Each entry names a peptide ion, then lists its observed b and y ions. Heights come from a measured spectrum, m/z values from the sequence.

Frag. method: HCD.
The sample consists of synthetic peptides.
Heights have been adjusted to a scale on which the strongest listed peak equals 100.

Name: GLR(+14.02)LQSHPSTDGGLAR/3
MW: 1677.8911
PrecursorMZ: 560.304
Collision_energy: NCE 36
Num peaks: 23
171.113 3 b2
175.119 28 y1
246.156 3 y2
341.230 6 b3
403.735 27 b7++
416.262 6 y4
437.225 42 y9++
452.262 3 b8++
454.314 2 b4
473.283 95 y5
495.778 6 b9++
505.754 2 y10++
582.372 17 b5
588.310 42 y6
603.815 5 b11++
632.326 2 b12++
660.836 9 b13++
669.404 56 b6
669.842 2 y13++
689.358 63 y7
776.390 100 y8
806.463 96 b7
873.442 100 y9

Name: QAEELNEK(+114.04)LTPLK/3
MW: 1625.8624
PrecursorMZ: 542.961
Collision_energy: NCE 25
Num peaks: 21
147.113 36 y1
200.103 9 b2
260.197 6 y2
329.146 4 b3
357.250 100 y3
407.263 27 y6++
458.188 6 b4
458.297 80 y4
471.785 21 y7++
528.806 40 y8++
571.381 77 y5
585.348 36 y9++
649.869 30 y10++
685.315 6 b6
714.391 37 y11++
740.886 10 b12++
749.909 12 y12++
813.519 15 y6
814.358 10 b7
942.562 14 y7
1056.605 8 y8

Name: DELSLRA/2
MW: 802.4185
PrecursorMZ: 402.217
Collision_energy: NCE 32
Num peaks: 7
245.077 43 b2
246.156 7 y2
358.161 1 b3
359.240 14 y3
446.272 100 y4
559.356 100 y5
688.399 2 y6

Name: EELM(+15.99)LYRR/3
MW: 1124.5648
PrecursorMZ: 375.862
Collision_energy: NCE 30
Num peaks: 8
175.119 45 y1
247.645 24 y3++
304.187 95 y4++
377.705 100 y5++
434.247 93 y6++
494.283 10 y3
498.768 14 y7++
607.367 7 y4

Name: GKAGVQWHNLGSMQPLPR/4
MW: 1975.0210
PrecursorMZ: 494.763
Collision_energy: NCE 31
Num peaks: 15
175.119 6 y1
186.124 7 b2
241.658 9 y4++
257.161 3 b3
272.172 20 y2
385.256 5 y3
482.309 100 y4
489.749 9 b9++
541.309 2 b6
546.291 5 b10++
574.802 8 b11++
618.318 24 b12++
683.838 6 b13++
747.867 2 b14++
864.448 2 b8

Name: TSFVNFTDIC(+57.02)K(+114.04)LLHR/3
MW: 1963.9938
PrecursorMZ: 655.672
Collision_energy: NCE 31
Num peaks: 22
175.119 13 y1
189.087 20 b2
312.178 15 y2
336.155 12 b3
425.262 11 y3
435.224 2 b4
470.761 2 y6++
527.303 6 y7++
538.346 6 y4
584.816 6 y8++
635.340 24 y9++
708.874 32 y10++
765.896 100 y11++
780.484 6 y5
815.430 66 y12++
888.964 48 y13++
932.480 12 y14++
940.515 16 y6
1053.599 5 y7
1168.625 10 y8
1269.673 9 y9
1416.742 3 y10

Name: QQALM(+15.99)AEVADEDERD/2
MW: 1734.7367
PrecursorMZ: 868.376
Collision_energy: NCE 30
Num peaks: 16
257.124 51 b2
290.146 18 y2
328.162 48 b3
419.188 93 y3
441.246 10 b4
534.215 22 y4
588.281 6 b5
663.258 45 y5
778.285 37 y6
849.322 100 y7
948.391 80 y8
1077.433 55 y9
1148.470 96 y10
1295.506 46 y11
1408.590 17 y12
1479.627 21 y13

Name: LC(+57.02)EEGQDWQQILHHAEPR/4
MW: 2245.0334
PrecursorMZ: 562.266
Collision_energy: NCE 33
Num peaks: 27
175.119 8 y1
272.172 100 y2
274.122 44 b2
305.159 14 y5++
373.688 30 y6++
401.214 10 y3
403.165 17 b3
430.230 20 y7++
472.251 36 y4
486.772 23 y8++
532.207 19 b4
550.802 32 y9++
589.229 7 b5
592.270 1 b14+++
609.310 71 y5
614.831 26 y10++
707.871 31 y11++
717.287 8 b6
746.369 44 y6
765.384 29 y12++
829.413 5 y13++
832.314 20 b7
857.924 14 y14++
859.453 32 y7
922.445 8 y15++
972.537 9 y8
1100.596 7 y9

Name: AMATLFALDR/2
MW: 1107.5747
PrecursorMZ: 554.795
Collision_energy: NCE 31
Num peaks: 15
175.119 25 y1
203.085 56 b2
274.122 17 b3
290.146 15 y2
311.171 1 y5++
367.713 2 y6++
375.170 13 b4
403.230 12 y3
474.267 38 y4
488.254 4 b5
621.336 100 y5
734.420 44 y6
835.467 53 y7
906.504 90 y8
1037.545 1 y9

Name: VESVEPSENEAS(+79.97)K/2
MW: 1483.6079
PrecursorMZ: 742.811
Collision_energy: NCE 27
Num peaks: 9
229.118 42 b2
316.150 35 b3
415.219 6 b4
544.261 17 b5
628.234 5 y5
941.361 100 y8
1070.404 17 y9
1169.472 8 y10
1256.504 26 y11